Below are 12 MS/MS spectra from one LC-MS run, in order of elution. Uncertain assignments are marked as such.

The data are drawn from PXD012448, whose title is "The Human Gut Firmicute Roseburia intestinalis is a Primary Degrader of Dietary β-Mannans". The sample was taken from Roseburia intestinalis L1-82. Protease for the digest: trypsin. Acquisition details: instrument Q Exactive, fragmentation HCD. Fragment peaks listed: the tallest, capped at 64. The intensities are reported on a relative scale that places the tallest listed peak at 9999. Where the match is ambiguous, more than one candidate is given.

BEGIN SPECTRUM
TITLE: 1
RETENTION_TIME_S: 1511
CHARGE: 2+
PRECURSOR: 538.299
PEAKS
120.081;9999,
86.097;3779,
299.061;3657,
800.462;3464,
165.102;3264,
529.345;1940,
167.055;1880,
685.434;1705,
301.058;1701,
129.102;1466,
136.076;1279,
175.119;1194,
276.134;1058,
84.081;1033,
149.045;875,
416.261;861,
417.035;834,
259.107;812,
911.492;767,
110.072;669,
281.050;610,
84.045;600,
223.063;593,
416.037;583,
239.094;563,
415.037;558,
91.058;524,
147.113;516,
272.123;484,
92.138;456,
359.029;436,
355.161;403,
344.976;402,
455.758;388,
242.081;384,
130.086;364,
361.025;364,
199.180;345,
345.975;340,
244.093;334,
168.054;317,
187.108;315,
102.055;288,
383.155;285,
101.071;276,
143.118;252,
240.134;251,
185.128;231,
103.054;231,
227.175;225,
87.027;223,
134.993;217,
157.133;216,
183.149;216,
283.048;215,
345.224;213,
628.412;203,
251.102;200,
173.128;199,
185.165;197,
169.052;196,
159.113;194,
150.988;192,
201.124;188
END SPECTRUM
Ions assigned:
* 175.119 = y1
* 345.224 = y3
* 416.261 = y4
* 529.345 = y5
* 628.412 = y6
* 685.434 = y7
* 800.462 = y8
* 276.134 = b2
* 911.492 = y9-NH3
* 259.107 = b2-NH3
* 157.133 = int(IA-CO)
* 185.128 = int(IA)
* 244.093 = int(QN[Deamidated])
* 272.123 = int(N[Deamidated]GV)
* 84.045 = immonium Q-NH3
* 86.097 = immonium L/I
* 101.071 = immonium Q
* 120.081 = immonium F
Rank 1: FQN[Deamidated]GVIAAVR
Confidence in the match: 99%
Monoisotopic mass: 1074.5822 Da
Cleavages seen: 7 of 9

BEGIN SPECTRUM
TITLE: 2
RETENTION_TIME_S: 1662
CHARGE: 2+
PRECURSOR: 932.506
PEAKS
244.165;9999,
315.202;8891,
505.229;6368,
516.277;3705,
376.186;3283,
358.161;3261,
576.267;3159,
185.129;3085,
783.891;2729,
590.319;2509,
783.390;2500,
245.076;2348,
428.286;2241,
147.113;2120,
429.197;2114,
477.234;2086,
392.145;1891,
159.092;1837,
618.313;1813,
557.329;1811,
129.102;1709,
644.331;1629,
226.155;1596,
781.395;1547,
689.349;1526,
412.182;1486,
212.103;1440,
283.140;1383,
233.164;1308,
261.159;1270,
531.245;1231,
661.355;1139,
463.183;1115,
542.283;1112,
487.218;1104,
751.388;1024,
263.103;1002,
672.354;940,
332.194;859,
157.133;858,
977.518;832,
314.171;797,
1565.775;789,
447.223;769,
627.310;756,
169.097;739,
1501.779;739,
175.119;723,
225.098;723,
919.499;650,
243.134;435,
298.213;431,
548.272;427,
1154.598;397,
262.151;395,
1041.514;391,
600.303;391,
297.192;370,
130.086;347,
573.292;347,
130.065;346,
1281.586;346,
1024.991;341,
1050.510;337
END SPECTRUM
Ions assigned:
* 147.113 = y1
* 332.194 = y4
* 516.277 = y6
* 644.331 = y7
* 781.395 = y8
* 1041.514 = y10
* 1154.598 = y11
* 1565.775 = y15
* 783.390 = y15^2+
* 185.129 = b2
* 298.213 = b3
* 129.102 = y1-H2O
* 130.086 = y1-NH3
* 627.310 = y7-NH3
* 977.518 = y10-CH4SO
* 1501.779 = y15-CH4SO
* 751.388 = y15-CH4SO^2+
* 157.133 = a2
* 783.891 = y15^2+ isotope
Rank 1: LALPNAEIM[Oxidation]IHQPSGGAK isolated at M+1
Confidence in the match: 90%
Monoisotopic mass: 1861.9720 Da
Cleavages seen: 9 of 17

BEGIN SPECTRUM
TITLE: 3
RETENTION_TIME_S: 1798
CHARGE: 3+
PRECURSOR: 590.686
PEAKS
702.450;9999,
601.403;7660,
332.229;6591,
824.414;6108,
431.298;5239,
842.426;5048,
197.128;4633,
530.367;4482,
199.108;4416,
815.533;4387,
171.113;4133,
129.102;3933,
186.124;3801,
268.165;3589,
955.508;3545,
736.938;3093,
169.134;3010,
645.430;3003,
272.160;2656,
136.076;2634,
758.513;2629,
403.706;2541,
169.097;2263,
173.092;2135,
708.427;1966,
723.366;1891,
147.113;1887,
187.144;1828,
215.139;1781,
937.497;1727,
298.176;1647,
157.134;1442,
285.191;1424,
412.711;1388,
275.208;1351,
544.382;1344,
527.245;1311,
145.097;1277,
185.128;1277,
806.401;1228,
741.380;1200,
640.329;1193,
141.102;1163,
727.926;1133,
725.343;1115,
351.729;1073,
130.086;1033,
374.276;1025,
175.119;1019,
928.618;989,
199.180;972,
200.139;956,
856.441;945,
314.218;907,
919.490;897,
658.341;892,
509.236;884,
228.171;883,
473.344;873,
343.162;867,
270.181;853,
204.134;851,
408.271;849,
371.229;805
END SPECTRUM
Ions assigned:
* 147.113 = y1
* 332.229 = y2
* 431.298 = y3
* 530.367 = y4
* 601.403 = y5
* 702.450 = y6
* 351.729 = y6^2+
* 815.533 = y7
* 408.271 = y7^2+
* 928.618 = y8
* 736.938 = y14^2+
* 197.128 = b2
* 298.176 = b3
* 640.329 = b7
* 741.380 = b8
* 842.426 = b9
* 955.508 = b10
* 129.102 = y1-H2O
* 130.086 = y1-NH3
* 314.218 = y2-H2O
* 727.926 = y14-H2O^2+
* 723.366 = b8-H2O
* 824.414 = b9-H2O
* 937.497 = b10-H2O
* 169.134 = a2
* 270.181 = a3
* 145.097 = int(TA-CO)
* 171.113 = int(AV)
* 173.092 = int(TA)
* 187.144 = int(TI-CO)
* 199.108 = int(PT)
* 215.139 = int(TI)
* 272.160 = int(TAV)
* 285.191 = int(VK[Carbamidomethyl])
* 343.162 = int(PTGS)
* 371.229 = int(TAVV)
Rank 1: VPTPTGSTTILTAVVK[Carbamidomethyl]K
Confidence in the match: 70%

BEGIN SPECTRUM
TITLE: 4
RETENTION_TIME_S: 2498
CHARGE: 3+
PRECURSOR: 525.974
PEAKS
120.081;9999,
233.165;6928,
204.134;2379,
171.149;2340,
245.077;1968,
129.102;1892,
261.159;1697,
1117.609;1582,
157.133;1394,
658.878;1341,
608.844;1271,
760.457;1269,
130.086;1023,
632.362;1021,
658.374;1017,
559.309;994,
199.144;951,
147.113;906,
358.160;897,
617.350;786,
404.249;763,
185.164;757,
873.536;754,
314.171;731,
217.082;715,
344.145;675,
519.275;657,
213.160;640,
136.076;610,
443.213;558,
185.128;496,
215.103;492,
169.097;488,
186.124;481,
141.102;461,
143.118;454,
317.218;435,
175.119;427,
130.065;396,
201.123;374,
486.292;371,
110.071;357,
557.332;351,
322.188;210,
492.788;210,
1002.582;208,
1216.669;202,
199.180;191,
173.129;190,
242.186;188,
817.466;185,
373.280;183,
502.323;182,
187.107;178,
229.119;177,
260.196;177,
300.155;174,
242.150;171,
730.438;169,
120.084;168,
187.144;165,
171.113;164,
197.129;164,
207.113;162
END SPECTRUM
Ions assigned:
* 204.134 = y1
* 317.218 = y2
* 404.249 = y3
* 519.275 = y4
* 632.362 = y5
* 760.457 = y6
* 873.536 = y7
* 1002.582 = y8
* 1117.609 = y9
* 559.309 = y9^2+
* 1216.669 = y10
* 608.844 = y10^2+
* 658.374 = y11^2+
* 261.159 = b2
* 186.124 = y1-H2O
* 187.107 = y1-NH3
* 492.788 = y8-H2O^2+
* 233.165 = a2
* 171.149 = int(VV-CO)
* 173.129 = int(SI-CO)
* 185.164 = int(IV-CO)
* 199.144 = int(VV)
* 201.123 = int(SI)
* 213.160 = int(IV)
* 215.103 = int(VD)
* 217.082 = int(DE-CO)
* 229.119 = int(LD)
* 242.186 = int(LK)
* 245.077 = int(DE)
* 314.171 = int(VVD)
* 344.145 = int(VDE)
* 358.160 = int(DEL)
* 443.213 = int(VVDE)
* 120.081 = immonium F
* 658.878 = y11^2+ isotope
Rank 1: FIVVDELKLDSIK[Carbamidomethyl]
Confidence in the match: 65%

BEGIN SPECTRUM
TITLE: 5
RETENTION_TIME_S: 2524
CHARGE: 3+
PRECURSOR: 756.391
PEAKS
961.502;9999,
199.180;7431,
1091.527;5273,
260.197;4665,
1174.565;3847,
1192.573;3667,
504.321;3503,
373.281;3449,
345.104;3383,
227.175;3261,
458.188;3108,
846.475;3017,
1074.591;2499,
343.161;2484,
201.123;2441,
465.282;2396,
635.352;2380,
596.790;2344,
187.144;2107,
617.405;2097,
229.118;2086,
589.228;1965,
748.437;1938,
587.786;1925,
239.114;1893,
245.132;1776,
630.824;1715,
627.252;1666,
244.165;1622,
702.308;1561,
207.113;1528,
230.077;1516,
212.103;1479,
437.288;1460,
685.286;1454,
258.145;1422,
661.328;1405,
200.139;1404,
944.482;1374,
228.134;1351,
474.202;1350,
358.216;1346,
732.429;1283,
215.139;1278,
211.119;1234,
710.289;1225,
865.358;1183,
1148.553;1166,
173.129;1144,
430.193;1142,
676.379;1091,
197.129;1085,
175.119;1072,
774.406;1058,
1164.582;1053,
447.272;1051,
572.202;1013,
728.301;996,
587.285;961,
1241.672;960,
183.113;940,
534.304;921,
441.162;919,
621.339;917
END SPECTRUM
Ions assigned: none made
Rank 1: none found

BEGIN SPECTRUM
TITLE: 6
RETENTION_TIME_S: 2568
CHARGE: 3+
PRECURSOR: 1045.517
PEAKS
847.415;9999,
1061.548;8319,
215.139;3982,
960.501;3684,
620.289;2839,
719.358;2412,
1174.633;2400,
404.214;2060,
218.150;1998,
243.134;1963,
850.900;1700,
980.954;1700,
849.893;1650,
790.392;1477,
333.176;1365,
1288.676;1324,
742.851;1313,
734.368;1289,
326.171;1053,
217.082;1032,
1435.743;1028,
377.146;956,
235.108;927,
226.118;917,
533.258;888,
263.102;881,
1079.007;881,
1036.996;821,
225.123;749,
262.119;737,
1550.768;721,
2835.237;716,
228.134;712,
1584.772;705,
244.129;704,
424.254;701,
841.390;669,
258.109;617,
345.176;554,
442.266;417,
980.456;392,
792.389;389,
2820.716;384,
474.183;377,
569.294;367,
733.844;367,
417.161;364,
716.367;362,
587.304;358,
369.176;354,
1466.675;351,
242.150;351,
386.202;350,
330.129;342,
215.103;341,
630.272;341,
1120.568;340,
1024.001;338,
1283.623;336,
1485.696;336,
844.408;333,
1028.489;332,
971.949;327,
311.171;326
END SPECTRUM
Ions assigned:
* 218.150 = y2
* 333.176 = y3
* 404.214 = y4
* 533.258 = y5
* 620.289 = y6
* 719.358 = y7
* 790.392 = y8
* 847.415 = y9
* 960.501 = y10
* 1061.548 = y11
* 1174.633 = y12
* 1288.676 = y13
* 1435.743 = y14
* 1550.768 = y15
* 243.134 = b2
* 587.304 = b5
* 734.368 = b6
* 742.851 = b12^2+
* 792.389 = b13^2+
* 849.893 = b14^2+
* 980.456 = b16^2+
* 1036.996 = b17^2+
* 386.202 = y4-H2O
* 225.123 = b2-H2O
* 326.171 = b3-H2O
* 569.294 = b5-H2O
* 716.367 = b6-H2O
* 1466.675 = b12-H2O
* 733.844 = b12-H2O^2+
* 841.390 = b14-NH3^2+
* 971.949 = b16-NH3^2+
* 1028.489 = b17-NH3^2+
* 1079.007 = b18-NH3^2+
* 1485.696 = b27-NH3^2+
* 215.139 = a2
* 215.103 = int(DV)
* 217.082 = int(TD)
* 228.134 = int(NI)
* 235.108 = int(DF-CO)
* 242.150 = int(IGA)
* 244.129 = int(DK)
* 258.109 = int(EQ)
* 262.119 = int(FN)
* 263.102 = int(DF)
* 330.129 = int(DVD)
* 345.176 = int(TDK)
* 377.146 = int(DFN)
* 417.161 = int(SDVD)
* 442.266 = int(NITI)
* 980.954 = b16^2+ isotope
Rank 1: ELTDKFKEQYSDVDFNITIGAVSEADAK isolated at M+1
Confidence in the match: 99%
Monoisotopic mass: 3132.5139 Da
Cleavages seen: 18 of 27

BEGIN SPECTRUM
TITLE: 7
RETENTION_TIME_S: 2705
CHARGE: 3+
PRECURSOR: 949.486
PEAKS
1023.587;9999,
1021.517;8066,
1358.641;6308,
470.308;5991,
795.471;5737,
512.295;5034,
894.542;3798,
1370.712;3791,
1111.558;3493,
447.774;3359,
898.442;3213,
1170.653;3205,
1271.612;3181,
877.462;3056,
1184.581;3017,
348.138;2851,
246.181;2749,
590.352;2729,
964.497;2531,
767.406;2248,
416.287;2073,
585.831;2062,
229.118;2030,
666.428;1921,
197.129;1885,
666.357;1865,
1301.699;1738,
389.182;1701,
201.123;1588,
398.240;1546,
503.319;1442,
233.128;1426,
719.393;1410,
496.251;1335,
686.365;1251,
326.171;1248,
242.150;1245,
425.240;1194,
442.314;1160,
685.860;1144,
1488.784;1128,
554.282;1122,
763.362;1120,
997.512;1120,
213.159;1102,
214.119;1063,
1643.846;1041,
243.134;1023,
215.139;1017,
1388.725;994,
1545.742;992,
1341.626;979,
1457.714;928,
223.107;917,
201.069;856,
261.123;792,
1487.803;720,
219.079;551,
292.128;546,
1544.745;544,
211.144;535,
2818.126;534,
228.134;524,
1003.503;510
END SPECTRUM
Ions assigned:
* 246.181 = y2
* 416.287 = y4
* 503.319 = y5
* 590.352 = y6
* 719.393 = y7
* 877.462 = y9
* 964.497 = y10
* 1021.517 = y11
* 1184.581 = y12
* 1271.612 = y13
* 1358.641 = y14
* 1457.714 = y15
* 1544.745 = y16
* 470.308 = b4
* 666.428 = b6
* 795.471 = b7
* 398.240 = b7^2+
* 894.542 = b8
* 447.774 = b8^2+
* 1023.587 = b9
* 512.295 = b9^2+
* 1170.653 = b10
* 585.831 = b10^2+
* 1301.699 = b11
* 1388.725 = b12
* 1487.803 = b13
* 1003.503 = y11-H2O
* 1341.626 = y14-NH3
* 1370.712 = b12-H2O
* 685.860 = b12-H2O^2+
* 1643.846 = b15-H2O
* 442.314 = a4
* 197.129 = int(VP)
* 201.069 = int(MS-H2O)
* 201.123 = int(TV)
* 213.159 = int(IV)
* 215.139 = int(IT)
* 219.079 = int(MS)
* 229.118 = int(VE)
* 326.171 = int(PVE)
* 425.240 = int(VPVE)
* 554.282 = int(PVEVE)
* 686.365 = b12-H2O^2+ isotope
* 1545.742 = y16 isotope
Rank 1: RITVPVEVEFMSVSSYGSGTESSGIVK isolated at M+1
Confidence in the match: 99%
Monoisotopic mass: 2844.4215 Da
Cleavages seen: 19 of 26

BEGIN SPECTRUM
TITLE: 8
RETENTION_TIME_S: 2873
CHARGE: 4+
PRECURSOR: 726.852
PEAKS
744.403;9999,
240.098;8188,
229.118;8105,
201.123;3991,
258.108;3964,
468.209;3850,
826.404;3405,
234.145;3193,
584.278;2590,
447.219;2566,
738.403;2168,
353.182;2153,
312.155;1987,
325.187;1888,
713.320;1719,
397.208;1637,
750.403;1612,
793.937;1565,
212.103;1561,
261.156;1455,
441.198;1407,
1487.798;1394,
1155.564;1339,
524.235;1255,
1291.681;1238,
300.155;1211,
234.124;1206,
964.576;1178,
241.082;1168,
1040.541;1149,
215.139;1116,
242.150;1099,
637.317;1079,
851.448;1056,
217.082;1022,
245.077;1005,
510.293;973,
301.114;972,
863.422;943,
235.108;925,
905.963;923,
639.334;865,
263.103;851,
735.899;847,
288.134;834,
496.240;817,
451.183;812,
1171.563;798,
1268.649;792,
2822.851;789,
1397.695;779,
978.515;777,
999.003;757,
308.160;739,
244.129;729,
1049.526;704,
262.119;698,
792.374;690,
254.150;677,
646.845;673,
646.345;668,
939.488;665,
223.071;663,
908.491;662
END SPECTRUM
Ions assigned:
* 261.156 = y2
* 447.219 = y4
* 584.278 = y5
* 713.320 = y6
* 826.404 = y7
* 939.488 = y8
* 1040.541 = y9
* 1155.564 = y10
* 1268.649 = y11
* 1397.695 = y12
* 905.963 = y16^2+
* 999.003 = y17^2+
* 1049.526 = y18^2+
* 1171.563 = y20^2+
* 229.118 = b2
* 300.155 = b3
* 244.129 = y2-NH3
* 201.123 = a2
* 301.114 = int(DAN)
Rank 1: LDANFDETWGDKLELDTILEHGENK isolated at M+2
Confidence in the match: 95%
Monoisotopic mass: 2901.3668 Da
Cleavages seen: 16 of 24

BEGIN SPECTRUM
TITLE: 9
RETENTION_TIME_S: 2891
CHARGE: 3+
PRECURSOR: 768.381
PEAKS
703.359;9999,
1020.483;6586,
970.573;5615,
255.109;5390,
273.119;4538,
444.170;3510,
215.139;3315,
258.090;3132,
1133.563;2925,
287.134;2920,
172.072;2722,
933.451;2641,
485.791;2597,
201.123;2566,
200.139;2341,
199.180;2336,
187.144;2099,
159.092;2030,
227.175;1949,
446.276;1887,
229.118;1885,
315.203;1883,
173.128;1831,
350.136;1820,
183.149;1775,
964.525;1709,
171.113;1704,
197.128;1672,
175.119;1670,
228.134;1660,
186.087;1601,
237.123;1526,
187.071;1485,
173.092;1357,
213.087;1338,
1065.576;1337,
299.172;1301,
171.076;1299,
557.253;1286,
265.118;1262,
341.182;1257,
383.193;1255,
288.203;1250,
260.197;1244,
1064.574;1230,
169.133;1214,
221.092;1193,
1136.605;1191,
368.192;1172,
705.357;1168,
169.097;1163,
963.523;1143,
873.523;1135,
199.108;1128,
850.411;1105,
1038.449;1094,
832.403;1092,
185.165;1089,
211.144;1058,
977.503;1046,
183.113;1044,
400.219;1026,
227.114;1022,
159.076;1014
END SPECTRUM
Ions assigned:
* 260.197 = y2
* 446.276 = y3
* 703.359 = y5
* 832.403 = y6
* 933.451 = y7
* 1020.483 = y8
* 1133.563 = y9
* 172.072 = b2
* 273.119 = b3
* 255.109 = b3-H2O
* 368.192 = b4-H2O
* 1038.449 = b10-H2O
* 350.136 = int(YGE)
* 444.170 = int(PC[Carbamidomethyl]W)
* 557.253 = int(PC[Carbamidomethyl]WI)
* 159.092 = immonium W
Rank 1: GNTITYGEYGIISTEPC[Carbamidomethyl]WIK isolated at M+1
Confidence in the match: 90%
Monoisotopic mass: 2301.0987 Da
Cleavages seen: 9 of 19

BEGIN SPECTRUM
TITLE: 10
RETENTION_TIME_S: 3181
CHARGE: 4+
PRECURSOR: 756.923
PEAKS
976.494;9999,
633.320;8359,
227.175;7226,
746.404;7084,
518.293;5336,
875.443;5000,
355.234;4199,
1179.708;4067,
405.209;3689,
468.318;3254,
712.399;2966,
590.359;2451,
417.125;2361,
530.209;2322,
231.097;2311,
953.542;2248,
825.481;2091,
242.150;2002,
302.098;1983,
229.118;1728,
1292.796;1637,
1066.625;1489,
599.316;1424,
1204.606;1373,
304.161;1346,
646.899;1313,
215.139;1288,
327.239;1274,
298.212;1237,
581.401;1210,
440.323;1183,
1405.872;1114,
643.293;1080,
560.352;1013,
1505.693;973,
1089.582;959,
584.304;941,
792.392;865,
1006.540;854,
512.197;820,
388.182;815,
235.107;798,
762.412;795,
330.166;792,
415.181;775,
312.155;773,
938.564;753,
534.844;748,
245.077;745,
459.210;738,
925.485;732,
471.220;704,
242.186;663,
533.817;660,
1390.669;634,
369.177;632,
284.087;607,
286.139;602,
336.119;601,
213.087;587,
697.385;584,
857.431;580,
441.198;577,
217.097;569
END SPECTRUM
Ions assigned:
* 304.161 = y2
* 405.209 = y3
* 518.293 = y4
* 633.320 = y5
* 746.404 = y6
* 875.443 = y7
* 976.494 = y8
* 1089.582 = y9
* 1204.606 = y10
* 1390.669 = y12
* 1505.693 = y13
* 227.175 = b2
* 298.212 = b3
* 355.234 = b4
* 468.318 = b5
* 581.401 = b6
* 1179.708 = b12
* 590.359 = b12^2+
* 1292.796 = b13
* 646.899 = b13^2+
* 1405.872 = b14
* 388.182 = y3-NH3
* 857.431 = y7-H2O
* 327.239 = a4
* 440.323 = a5
* 213.087 = int(TE-H2O)
* 215.139 = int(IT)
* 229.118 = int(LD)
* 231.097 = int(TE)
* 242.150 = int(QI)
* 242.186 = int(IK)
* 245.077 = int(ED)
* 284.087 = int(DGE-H2O)
* 286.139 = int(PTS)
* 302.098 = int(DGE)
* 312.155 = int(DIT-H2O)
* 330.166 = int(DIT)
* 415.181 = int(LDGE)
* 417.125 = int(DGED)
* 459.210 = int(EDIT)
* 471.220 = int(PTSGQ)
* 584.304 = int(PTSGQI)
Rank 1: IIAGIIKPTSGQIILDGEDITELDITER isolated at M+1
Confidence in the match: 99%
Monoisotopic mass: 3022.6438 Da
Cleavages seen: 19 of 27

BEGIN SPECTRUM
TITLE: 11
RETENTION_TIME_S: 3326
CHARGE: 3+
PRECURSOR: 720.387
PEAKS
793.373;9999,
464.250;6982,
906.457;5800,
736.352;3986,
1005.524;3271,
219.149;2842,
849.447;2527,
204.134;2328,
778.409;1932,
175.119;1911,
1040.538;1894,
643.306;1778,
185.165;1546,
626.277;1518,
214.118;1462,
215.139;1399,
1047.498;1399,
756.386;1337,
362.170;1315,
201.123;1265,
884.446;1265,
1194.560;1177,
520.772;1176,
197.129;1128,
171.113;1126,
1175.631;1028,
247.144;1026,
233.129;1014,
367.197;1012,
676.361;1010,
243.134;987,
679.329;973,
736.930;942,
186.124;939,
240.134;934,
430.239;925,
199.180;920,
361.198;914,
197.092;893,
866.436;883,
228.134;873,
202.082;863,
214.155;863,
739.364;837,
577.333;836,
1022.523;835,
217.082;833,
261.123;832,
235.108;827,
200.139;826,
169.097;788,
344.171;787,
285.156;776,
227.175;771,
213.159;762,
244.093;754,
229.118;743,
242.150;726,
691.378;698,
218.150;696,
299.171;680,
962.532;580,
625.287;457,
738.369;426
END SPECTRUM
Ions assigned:
* 175.119 = y1
* 361.198 = y2
* 679.329 = y5
* 736.352 = y6
* 793.373 = y7
* 906.457 = y8
* 1005.524 = y9
* 1175.631 = y11
* 242.150 = b2
* 643.306 = b6
* 756.386 = b7
* 884.446 = b8
* 1040.538 = b10
* 344.171 = y2-NH3
* 625.287 = b6-H2O
* 626.277 = b6-NH3
* 739.364 = b7-NH3
* 866.436 = b8-H2O
* 1022.523 = b10-H2O
* 214.155 = a2
* 171.113 = int(GI)
* 185.165 = int(IV-CO)
* 197.129 = int(IT-H2O)
* 200.139 = int(QV-CO)
* 213.159 = int(IV)
* 215.139 = int(IT)
* 217.082 = int(TD)
* 228.134 = int(QV)
* 244.093 = int(DQ)
* 285.156 = int(QVG)
* 299.171 = int(QGI)
Rank 1: QITDQGIQVGIVIGGGNFWR isolated at M+1
Confidence in the match: 99%
Monoisotopic mass: 2157.1331 Da
Cleavages seen: 13 of 19

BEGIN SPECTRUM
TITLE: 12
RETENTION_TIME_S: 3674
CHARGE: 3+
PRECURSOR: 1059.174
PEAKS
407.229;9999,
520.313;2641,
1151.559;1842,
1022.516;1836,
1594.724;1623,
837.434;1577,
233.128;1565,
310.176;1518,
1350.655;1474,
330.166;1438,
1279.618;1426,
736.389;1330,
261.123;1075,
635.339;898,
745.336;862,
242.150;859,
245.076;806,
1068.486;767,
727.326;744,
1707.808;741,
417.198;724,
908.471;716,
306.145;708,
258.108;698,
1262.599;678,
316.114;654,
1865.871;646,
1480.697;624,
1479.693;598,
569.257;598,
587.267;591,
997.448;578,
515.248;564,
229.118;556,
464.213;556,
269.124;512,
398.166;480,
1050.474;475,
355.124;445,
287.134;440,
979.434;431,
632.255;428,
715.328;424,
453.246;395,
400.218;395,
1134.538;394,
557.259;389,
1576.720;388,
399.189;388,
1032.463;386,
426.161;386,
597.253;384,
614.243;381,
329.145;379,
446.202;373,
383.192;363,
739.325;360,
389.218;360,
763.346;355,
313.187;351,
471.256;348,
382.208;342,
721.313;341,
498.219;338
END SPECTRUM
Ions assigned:
* 310.176 = y2
* 407.229 = y3
* 520.313 = y4
* 635.339 = y5
* 736.389 = y6
* 837.434 = y7
* 908.471 = y8
* 1022.516 = y9
* 1151.559 = y10
* 1279.618 = y11
* 1350.655 = y12
* 1479.693 = y13
* 1594.724 = y14
* 1707.808 = y15
* 1865.871 = y17
* 330.166 = b3
* 417.198 = b4
* 763.346 = b8
* 997.448 = b10
* 1068.486 = b11
* 389.218 = y3-H2O
* 1134.538 = y10-NH3
* 1262.599 = y11-NH3
* 1576.720 = y14-H2O
* 399.189 = b4-H2O
* 587.267 = b6-H2O
* 745.336 = b8-H2O
* 979.434 = b10-H2O
* 1050.474 = b11-H2O
* 229.118 = int(LD)
* 233.128 = int(PY-CO)
* 242.150 = int(IQ)
* 245.076 = int(DE)
* 258.108 = int(QE)
* 261.123 = int(PY)
* 269.124 = int(QSA-H2O)
* 287.134 = int(QSA)
* 306.145 = int(AYA)
* 313.187 = int(AIQ)
* 316.114 = int(DEA)
* 329.145 = int(EAQ)
* 400.218 = int(AIQS)
* 1480.697 = y13 isotope
Rank 1: SEISSTSAYAAIQSALDEAQENATTDLPYK isolated at M+1
Confidence in the match: 98%
Monoisotopic mass: 3173.4888 Da
Cleavages seen: 20 of 29